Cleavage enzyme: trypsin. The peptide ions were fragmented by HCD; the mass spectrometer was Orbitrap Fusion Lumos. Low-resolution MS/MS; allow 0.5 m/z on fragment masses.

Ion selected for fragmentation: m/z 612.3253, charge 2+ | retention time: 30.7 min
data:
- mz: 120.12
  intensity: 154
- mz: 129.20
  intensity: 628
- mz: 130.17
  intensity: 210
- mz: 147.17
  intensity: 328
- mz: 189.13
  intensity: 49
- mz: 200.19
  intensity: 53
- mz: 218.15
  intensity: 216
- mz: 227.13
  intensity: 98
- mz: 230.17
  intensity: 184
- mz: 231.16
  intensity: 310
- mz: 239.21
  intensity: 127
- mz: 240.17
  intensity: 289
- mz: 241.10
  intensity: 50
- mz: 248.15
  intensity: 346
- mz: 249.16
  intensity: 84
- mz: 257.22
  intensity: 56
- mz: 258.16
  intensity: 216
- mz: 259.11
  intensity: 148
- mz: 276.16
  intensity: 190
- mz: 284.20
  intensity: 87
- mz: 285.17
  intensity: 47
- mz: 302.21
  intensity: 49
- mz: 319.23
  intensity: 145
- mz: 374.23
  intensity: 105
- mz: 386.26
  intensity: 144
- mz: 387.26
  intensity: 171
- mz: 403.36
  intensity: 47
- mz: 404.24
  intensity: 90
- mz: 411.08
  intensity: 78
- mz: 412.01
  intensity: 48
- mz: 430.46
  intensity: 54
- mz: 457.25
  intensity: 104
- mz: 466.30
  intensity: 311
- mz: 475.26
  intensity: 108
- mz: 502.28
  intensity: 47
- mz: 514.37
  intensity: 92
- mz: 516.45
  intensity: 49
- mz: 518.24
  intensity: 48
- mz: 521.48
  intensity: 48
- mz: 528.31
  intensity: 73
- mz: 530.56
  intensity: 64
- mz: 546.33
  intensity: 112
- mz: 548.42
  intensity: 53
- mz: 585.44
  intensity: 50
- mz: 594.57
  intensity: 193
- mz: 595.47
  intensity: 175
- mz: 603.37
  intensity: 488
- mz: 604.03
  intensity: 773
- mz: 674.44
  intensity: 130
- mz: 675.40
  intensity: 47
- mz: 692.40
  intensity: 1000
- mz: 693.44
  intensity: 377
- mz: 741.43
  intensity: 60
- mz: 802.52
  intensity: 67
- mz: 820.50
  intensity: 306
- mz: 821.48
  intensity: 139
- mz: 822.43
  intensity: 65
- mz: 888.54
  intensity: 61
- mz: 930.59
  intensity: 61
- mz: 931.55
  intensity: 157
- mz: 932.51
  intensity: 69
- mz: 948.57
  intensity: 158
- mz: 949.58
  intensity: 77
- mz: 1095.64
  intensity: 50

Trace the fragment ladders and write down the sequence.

For precursor m/z 612.3253 and charge 2+: neutral mass 1222.636 Da.

y ladder, starting at 19.018 for water plus a proton, read from the C-terminus:
y1 147.17: +128.15 = K/Q
y2 218.15: +70.98 = A
y3 319.23: +101.08 = T
y4 466.30: +147.07 = F
y6 692.40: +226.10 = a gap consistent with E + P, or L/I + L/I
y7 820.50: +128.10 = K/Q
y8 948.57: +128.07 = K/Q
y9 1095.64: +147.07 = F
From: last y ion; to: whole peptide (MH+); difference: 128.00 = K/Q

The b series is read from the N-terminus and starts from a proton (1.007):
b2 276.16: +275.15 = a gap consistent with C(+57.02) + D, or F + K/Q, or K/Q + M(+15.99)
b3 404.24: +128.08 = K/Q

What the steps support is (K/Q)F(K/Q)(K/Q)[226.10]FTA(K/Q); they leave the rest open.

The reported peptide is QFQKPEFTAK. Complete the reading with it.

226.10 Da is PE, whose residues add up to 226.095.
The peptide's calculated mass is 1222.635 Da.

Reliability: firm
Ions assigned: Imm-F 120.12; y1-H2O 129.20; y1 147.17; y2-H2O 200.19; y2 218.15; a2 248.15; b2-H2O 258.16; b2 276.16; y3-NH3 302.21; y3 319.23; b3-H2O 386.26; b3-NH3 387.26; b3 404.24; y4 466.30; y8++ 475.26; b4-H2O 514.37; y9++ 548.42; precursor-H2O++ 603.37; y6-H2O 674.44; y6 692.40; y6 iso1 693.44; b6-NH3 741.43; y7-H2O 802.52; y7 820.50; y7 iso1 821.48; b7-NH3 888.54; y8-H2O 930.59; y8-NH3 931.55; y8-NH3 iso1 932.51; y8 948.57; y8 iso1 949.58; y9 1095.64